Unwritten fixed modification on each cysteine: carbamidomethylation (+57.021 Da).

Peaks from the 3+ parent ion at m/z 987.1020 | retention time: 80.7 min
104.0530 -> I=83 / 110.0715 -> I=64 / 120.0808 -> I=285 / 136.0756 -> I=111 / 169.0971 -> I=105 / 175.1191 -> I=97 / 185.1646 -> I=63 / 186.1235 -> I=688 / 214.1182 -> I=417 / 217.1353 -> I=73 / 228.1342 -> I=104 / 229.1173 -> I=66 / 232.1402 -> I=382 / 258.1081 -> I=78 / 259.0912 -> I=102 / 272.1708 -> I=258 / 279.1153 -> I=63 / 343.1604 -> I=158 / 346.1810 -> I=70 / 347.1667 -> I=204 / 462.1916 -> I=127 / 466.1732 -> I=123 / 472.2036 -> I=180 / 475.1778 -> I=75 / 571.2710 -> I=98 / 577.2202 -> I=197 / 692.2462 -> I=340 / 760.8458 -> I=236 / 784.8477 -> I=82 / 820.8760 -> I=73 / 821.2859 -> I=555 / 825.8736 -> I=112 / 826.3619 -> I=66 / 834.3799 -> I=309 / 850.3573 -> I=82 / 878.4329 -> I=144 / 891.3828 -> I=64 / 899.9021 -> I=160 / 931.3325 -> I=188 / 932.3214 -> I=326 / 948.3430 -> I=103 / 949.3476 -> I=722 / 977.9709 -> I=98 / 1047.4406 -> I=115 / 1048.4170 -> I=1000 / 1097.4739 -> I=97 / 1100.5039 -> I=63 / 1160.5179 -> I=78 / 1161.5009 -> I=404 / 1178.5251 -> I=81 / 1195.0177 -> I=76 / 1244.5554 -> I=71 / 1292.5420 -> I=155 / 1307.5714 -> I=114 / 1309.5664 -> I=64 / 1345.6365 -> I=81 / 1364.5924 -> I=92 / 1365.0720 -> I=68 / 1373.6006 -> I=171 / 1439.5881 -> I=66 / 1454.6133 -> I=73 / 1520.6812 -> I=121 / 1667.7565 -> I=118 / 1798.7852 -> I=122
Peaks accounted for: y(1) +R (175.1191), y(2) +G (232.1402), y(3) +N[Deamidated] (347.1667), y(4) +D (462.1916), y(5) +D (577.2202), y(6) +D (692.2462), y(7) +E (821.2859), y(8) +Q (949.3476), y(8)^2 (475.1778), y(9) +V (1048.4170), y(10) +I (1161.5009), y(11) +M (1292.5420), y(21)^2 (1195.0177), y(22)^2 +V (1244.5554), y(24)^2 +EE (1373.6006), b(2) +NV (214.1182), b(3) +E (343.1604), b(4) +E (472.2036), b(5) +V (571.2710), b(8) +GLH (878.4329), b(14) (1520.6812), b(14)^2 (760.8458), b(15) +F (1667.7565), b(15)^2 (834.3799), b(16) +M (1798.7852), b(16)^2 (899.9021), b(24)^2 (1364.5924), y(8)-H2O (931.3325), y(8)-NH3 (932.3214), y(8)-H2O^2 (466.1732), y(24)-NH3^2 (1365.0720), b(15)-NH3^2 (825.8736), b(16)-NH3^2 (891.3828), a(2) (186.1235), int. VQ (228.1342), int. VE (229.1173), int. QE (258.1081), int. EE (259.0912), int. FM (279.1153), M immonium (104.0530), H immonium (110.0715), F immonium (120.0808)
Proposed peptides:
#1 NVEEVGLHPGTEEEFMIVQEDDDN[Deamidated]GR (prob. 99%)
Calculated mass: 2958.2825 Da; Precursor error: +0.6 ppm; Share of listed intensity explained: 82%; Bond coverage: 17 of 25; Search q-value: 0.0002; Observed mass: 2958.284 Da; Order not shown by the fragments: N1-V2, G6-H8, P9-E14

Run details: organism=Marchantia polymorpha. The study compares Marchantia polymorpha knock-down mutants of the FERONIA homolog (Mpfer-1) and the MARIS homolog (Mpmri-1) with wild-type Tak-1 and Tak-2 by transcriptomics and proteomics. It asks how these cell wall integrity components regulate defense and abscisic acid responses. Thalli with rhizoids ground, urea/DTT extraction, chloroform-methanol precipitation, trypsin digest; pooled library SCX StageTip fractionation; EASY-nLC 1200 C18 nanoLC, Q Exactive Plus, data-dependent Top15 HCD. Experimental condition: run type: fraction series; material: thallus with rhizoids; pooled conditions: Tak-1, Tak-2, Mpfer-1, Mpmri-1; extract: strong cation exchange fractionation; fraction: SCX fraction 5. Cleavage enzyme: trypsin. Mass spectrometer Q Exactive Plus, fragmentation HCD.